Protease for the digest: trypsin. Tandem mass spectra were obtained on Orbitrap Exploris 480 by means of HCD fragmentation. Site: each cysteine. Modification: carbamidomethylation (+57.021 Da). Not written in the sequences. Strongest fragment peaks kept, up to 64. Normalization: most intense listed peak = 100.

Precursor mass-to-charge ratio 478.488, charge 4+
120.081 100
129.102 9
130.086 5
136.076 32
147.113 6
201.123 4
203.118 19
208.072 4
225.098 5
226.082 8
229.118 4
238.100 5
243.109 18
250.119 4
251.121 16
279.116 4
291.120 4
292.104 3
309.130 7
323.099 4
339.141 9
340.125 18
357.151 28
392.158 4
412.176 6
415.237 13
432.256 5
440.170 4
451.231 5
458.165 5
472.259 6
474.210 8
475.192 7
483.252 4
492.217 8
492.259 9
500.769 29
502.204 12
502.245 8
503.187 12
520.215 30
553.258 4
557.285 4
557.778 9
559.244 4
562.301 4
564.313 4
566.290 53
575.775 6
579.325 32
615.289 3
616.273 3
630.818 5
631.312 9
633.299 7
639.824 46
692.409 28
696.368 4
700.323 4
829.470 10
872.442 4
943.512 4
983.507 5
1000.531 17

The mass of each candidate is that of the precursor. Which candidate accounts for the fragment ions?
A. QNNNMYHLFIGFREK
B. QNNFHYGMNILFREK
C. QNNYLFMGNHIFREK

C, peptide QNNYLFMGNHIFREK. Ion matches (b and y): 5 for A, 6 for B and 17 for C.

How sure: firm, 99%
Peak assignments: 120.08: F immonium; 129.10: y_1-H2O; 130.09: y_1-NH3; 136.08: Y immonium; 147.11: y_1; 225.10: b_2-H2O; 226.08: b_2-NH3; 243.11: b_2; 251.12: int FM-CO; 279.12: int FM; 309.13: int GNH; 339.14: b_3-H2O; 340.13: b_3-NH3; 357.15: b_3; 392.16: int NNY; 415.24: y_6²⁺; 432.26: y_3; 440.17: int MGNH; 472.26: y_7²⁺; 492.22: a_4; 492.26: y_8-NH3²⁺; 500.77: y_8²⁺; 502.20: b_4-H2O; 503.19: b_4-NH3; 520.22: b_4; 557.29: y_9-H2O²⁺; 557.78: y_9-NH3²⁺; 562.30: y_4-NH3; 566.29: y_9²⁺; 579.33: y_4; 615.29: b_5-H2O; 616.27: b_5-NH3; 630.82: y_10-H2O²⁺; 631.31: y_10-NH3²⁺; 633.30: b_5; 639.82: y_10²⁺; 692.41: y_5; 696.37: y_11²⁺; 829.47: y_6; 943.51: y_7; 983.51: y_8-NH3; 1000.53: y_8